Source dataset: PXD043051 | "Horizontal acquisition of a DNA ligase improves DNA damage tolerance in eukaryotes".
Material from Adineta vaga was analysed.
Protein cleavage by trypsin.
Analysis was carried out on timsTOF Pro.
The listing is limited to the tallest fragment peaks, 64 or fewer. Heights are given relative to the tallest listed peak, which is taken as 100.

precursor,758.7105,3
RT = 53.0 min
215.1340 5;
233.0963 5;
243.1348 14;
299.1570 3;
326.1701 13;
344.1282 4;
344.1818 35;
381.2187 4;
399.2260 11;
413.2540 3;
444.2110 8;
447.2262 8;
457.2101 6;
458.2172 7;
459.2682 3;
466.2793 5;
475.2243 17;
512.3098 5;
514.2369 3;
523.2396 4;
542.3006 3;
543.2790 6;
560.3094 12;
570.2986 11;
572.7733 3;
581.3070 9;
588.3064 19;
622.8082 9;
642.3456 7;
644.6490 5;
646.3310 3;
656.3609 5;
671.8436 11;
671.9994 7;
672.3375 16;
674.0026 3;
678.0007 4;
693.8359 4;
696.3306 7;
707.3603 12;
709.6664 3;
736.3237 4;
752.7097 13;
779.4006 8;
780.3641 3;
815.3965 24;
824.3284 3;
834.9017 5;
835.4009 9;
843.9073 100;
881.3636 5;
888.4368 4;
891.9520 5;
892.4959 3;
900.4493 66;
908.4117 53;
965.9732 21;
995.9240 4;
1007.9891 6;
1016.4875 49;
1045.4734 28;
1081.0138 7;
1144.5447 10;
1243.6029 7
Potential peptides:
1. LETMLGDTAVVVHPDDDRYK, probability 99%
Chemical formula: C98H156N26O34S; Monoisotopic mass: 2273.0998 Da; Precursor error: +4.3 ppm; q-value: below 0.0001; Stretches of unproven order: D7-T8, P14-D15, R18-K20
Fragment annotation: 233.10 (int. TM), 243.13 (b2), 326.17 (b3-H2O), 344.18 (b3), 447.23 (a4), 457.21 (b4-H2O), 466.28 (y3), 475.22 (b4), 514.24 (y8-H2O²⁺), 523.24 (y8²⁺), 560.31 (a5), 570.30 (b5-H2O), 572.77 (y9²⁺), 581.31 (y4), 588.31 (b5), 671.84 (y11²⁺), 678.00 (y18³⁺), 696.33 (y5), 707.36 (y12²⁺), 752.71 (p-H2O³⁺), 815.40 (y14²⁺), 834.90 (y15-H2O²⁺), 835.40 (y15-NH3²⁺), 843.91 (y15²⁺), 900.45 (y16²⁺), 908.41 (y7), 965.97 (y17²⁺), 1007.99 (y18-NH3²⁺), 1016.49 (y18²⁺), 1045.47 (y8), 1081.01 (y19²⁺), 1144.54 (y9), 1243.60 (y10)